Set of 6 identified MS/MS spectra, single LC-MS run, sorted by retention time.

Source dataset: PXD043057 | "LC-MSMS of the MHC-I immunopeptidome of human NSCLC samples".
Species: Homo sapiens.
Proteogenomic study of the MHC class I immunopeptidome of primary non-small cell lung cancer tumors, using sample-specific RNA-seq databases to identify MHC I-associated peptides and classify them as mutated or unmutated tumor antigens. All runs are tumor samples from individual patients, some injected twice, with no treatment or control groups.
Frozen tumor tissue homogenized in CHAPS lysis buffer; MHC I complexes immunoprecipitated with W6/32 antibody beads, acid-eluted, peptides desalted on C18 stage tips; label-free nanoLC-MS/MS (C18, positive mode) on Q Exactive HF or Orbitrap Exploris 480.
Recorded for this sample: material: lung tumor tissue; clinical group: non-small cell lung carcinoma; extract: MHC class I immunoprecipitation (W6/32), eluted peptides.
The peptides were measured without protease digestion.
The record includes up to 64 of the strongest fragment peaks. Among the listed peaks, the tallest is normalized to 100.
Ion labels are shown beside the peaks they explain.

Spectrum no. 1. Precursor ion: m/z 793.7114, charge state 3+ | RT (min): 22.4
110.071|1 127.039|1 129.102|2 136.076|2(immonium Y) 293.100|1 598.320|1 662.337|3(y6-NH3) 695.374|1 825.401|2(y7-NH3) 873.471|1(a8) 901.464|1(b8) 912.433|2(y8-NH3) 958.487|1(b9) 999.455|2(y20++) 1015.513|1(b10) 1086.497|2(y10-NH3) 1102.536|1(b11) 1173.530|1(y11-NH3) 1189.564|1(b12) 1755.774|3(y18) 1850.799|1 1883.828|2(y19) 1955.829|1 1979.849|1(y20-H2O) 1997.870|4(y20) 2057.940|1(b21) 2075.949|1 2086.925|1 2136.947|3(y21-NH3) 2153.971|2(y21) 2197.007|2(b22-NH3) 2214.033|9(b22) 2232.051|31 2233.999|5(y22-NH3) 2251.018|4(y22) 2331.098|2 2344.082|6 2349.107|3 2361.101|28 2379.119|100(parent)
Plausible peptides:
1. KPRNQGGYGGSSSSSSYGSGRRF [0.99]
Elemental formula: C98H151N35O35
Error: +0.5 ppm
Residues whose order the peaks leave open: G6-Y8, S13-R21

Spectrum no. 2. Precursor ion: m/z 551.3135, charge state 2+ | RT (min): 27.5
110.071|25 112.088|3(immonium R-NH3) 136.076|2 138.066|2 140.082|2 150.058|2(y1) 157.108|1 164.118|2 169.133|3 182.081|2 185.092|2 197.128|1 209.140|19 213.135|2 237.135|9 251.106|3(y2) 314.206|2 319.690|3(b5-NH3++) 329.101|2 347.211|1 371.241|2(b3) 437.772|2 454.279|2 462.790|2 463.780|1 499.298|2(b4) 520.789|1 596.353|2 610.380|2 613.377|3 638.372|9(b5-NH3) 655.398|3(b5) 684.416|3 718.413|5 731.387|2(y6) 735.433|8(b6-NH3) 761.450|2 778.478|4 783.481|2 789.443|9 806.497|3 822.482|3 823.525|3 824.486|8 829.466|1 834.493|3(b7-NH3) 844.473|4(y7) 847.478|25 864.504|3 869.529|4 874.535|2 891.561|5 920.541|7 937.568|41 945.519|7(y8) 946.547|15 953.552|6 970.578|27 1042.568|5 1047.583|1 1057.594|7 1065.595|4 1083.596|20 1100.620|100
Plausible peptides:
1. RTIQRPVTM [0.90]
Elemental formula: C46H84N16O13S
Error: -0.0 ppm
Residues whose order the peaks leave open: P6-V7

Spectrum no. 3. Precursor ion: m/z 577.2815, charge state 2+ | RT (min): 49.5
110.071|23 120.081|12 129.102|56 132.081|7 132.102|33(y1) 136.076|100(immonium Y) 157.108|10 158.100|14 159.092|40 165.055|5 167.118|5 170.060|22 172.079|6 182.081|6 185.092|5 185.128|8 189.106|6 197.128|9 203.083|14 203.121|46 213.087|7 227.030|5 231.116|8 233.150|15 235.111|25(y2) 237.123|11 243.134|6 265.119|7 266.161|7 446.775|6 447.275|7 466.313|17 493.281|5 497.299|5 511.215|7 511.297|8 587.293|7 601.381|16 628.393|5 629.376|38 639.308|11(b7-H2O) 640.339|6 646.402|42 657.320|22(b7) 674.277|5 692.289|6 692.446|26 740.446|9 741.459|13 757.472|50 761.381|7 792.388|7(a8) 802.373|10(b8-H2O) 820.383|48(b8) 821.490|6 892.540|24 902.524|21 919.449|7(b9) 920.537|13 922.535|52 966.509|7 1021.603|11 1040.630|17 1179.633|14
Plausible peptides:
1. KPSDAGTYVCL [0.90]
Elemental formula: C50H80N12O17S
Error: -0.1 ppm
Residues whose order the peaks leave open: K1-T7
Likely also present: MVTEIRLKY, 2+, precursor 576.83. Ions: y1 182.081, b2 231.116, y5 692.446, y6 821.490, y7 922.535, y8 1021.603

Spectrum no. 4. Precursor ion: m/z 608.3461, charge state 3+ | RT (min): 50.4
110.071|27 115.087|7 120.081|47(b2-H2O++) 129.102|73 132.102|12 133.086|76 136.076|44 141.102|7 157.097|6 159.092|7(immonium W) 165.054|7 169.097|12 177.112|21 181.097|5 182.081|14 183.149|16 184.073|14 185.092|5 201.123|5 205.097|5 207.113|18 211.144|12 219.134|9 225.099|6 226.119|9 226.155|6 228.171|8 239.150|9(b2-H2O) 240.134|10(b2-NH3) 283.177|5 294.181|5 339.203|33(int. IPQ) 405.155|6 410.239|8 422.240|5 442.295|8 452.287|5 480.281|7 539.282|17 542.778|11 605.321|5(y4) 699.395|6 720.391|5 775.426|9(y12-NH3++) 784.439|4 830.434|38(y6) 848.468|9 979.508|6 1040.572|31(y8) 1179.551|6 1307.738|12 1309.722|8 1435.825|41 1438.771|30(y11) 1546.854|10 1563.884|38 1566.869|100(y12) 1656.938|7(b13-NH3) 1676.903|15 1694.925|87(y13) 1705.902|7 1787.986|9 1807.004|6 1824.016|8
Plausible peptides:
1. KQKQNRPIPQWIRM [0.90]
Elemental formula: C81H135N27O19S
Error: +0.9 ppm
Residues whose order the peaks leave open: Q4-R6, P7-I8, P9-Q10, W11-M14

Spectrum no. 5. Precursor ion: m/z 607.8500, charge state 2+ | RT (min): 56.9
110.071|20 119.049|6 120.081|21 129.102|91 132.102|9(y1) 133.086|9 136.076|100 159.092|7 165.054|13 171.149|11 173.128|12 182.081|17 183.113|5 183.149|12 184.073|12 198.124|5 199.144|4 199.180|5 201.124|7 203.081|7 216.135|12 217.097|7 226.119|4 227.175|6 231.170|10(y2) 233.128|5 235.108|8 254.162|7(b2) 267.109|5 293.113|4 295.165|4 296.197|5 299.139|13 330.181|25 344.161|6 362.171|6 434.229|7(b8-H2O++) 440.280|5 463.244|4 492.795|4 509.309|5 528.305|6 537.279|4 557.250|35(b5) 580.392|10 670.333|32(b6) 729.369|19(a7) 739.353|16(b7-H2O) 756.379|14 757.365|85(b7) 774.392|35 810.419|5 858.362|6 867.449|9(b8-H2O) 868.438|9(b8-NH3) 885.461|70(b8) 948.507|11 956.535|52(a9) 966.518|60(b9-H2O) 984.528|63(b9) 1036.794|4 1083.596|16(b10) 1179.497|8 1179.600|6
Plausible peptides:
1. RPGMDLSKVVL [0.99]
Elemental formula: C53H95N15O15S
Error: +0.1 ppm
Residues whose order the peaks leave open: R1-P2, G3-D5

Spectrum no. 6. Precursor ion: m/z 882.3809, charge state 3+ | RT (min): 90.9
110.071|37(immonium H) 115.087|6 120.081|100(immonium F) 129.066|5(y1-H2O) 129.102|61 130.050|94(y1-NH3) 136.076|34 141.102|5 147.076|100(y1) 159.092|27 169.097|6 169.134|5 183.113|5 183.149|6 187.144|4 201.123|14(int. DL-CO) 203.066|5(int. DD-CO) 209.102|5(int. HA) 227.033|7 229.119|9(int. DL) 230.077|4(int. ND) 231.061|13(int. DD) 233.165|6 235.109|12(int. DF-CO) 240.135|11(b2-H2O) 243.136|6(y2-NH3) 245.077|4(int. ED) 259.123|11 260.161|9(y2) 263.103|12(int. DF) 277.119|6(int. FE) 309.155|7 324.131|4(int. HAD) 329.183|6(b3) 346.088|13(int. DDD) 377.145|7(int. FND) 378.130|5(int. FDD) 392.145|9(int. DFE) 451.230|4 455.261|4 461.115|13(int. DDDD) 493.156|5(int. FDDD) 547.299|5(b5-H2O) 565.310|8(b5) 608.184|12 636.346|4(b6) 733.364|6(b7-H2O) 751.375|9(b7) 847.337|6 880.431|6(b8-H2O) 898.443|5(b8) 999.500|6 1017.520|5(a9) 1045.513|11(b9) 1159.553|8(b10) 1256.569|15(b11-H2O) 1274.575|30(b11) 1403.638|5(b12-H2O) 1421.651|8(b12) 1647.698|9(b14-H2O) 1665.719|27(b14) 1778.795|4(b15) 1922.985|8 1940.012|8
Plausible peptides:
1. EKAVHADFFNDFEDLFDDDDIQ [0.99]
Elemental formula: C118H161N27O43
Error: -1.2 ppm
Residues whose order the peaks leave open: E1-A3, V4-H5, E13-D14, F16-D20